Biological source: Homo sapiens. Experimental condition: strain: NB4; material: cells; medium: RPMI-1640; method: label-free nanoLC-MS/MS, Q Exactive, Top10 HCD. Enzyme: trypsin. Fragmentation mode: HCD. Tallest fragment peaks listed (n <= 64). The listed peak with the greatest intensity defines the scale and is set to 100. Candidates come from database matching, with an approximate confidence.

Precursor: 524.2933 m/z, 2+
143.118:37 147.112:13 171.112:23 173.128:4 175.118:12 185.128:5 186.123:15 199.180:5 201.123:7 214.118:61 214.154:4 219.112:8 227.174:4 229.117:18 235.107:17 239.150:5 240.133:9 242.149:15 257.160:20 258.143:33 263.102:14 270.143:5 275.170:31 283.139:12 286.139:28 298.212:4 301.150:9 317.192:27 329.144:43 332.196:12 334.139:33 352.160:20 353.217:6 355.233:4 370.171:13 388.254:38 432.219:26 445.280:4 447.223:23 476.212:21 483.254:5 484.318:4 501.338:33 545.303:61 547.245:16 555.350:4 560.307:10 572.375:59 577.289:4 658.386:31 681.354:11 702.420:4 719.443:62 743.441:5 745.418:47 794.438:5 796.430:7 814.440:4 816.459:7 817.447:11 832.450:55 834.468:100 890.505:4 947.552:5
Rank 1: (+43.01)-GLDFALLQK
ID confidence: 0.99
Modified residues: carbamylation on the N-terminus; Error: -3.8 ppm; Explained intensity: 61%; Backbone bonds with an ion: 8 of 8; From protein: Protein Red (IK, Q13123); Organism: Homo sapiens
Fragment matches:
- y7, 834.468
- y6, 719.443
- b2, 214.118
- y5, 572.375
- b3, 329.144
- y3, 388.254
- y4, 501.338
- y2-NH3, 258.143
- int. DFA, 334.139
- y2, 275.170
- int. LDFA, 447.223
- b4, 476.212
- y2-H2O, 257.160
- int. LD, 229.117
- int. DF-CO, 235.107
- b5, 547.245
- int. LQ, 242.149
- a2, 186.123
- int. DF, 263.102
- y1, 147.112
- int. FAL, 332.196
- y7-NH3, 817.447
- a3, 301.150
- int. FA, 219.112
- y7-H2O, 816.459
- int. LD-CO, 201.123
- int. AL, 185.128
- y8, 947.552
- int. LL-CO, 199.180
- int. LL, 227.174
- y6-NH3, 702.420
- int. ALL, 298.212
- int. LLQ, 355.233
- y5-NH3, 555.350
- int. FALL, 445.280
- int. LQ-CO, 214.154